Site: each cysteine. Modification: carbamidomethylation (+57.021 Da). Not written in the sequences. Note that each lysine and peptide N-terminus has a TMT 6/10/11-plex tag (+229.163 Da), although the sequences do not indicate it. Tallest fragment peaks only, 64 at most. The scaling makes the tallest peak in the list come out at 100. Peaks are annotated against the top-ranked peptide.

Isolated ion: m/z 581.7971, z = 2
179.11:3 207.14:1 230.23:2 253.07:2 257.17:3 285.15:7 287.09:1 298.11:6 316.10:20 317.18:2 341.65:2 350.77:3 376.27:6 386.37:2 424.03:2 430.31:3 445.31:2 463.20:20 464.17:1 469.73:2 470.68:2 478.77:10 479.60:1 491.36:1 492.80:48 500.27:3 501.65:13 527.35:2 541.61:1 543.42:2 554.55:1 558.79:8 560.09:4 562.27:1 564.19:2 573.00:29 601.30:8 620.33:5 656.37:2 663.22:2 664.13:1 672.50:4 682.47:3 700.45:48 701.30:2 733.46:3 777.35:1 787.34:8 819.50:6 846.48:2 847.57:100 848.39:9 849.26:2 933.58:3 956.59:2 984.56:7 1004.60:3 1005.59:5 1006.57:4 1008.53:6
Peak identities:
- y1, 179.11
- y2-H2O, 298.11
- y2, 316.10
- y3, 463.20
- y3 isotope, 464.17
- b7++, 492.80
- b3, 500.27
- precursor-H2O++, 573.00
- b4, 601.30
- y5, 663.22
- a5, 672.50
- b5-H2O, 682.47
- b5, 700.45
- b5 isotope, 701.30
- a6, 819.50
- b6, 847.57
- b6 isotope, 848.39
- a7, 956.59
- b7, 984.56
Candidate peptides:
#1 GVNTVFHC (confidence 99%)
Modified residues: only the fixed ones; Chemical formula: C48[13C]4H80N13[15N]O14S; Theoretical neutral mass: 1161.5804 Da; Precursor mass error: -0.6 ppm; Explained intensity: 71%; Bonds covered: 5 of 7; Protein match: Sterol-4-alpha-carboxylate 3-dehydrogenase, decarboxylating (NSDHL, Q15738); Protein positions: 97-104; Organism: Homo sapiens; Neutral mass: 1161.580 Da; Residues the ladder does not order: G1-N3

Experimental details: The sample comes from Homo sapiens. Conditions of this sample: fraction: 2. Digestion: trypsin. Instrument = Orbitrap Fusion Lumos; fragmentation = CID. Fragments were measured at unit resolution, so match them within 0.5 m/z.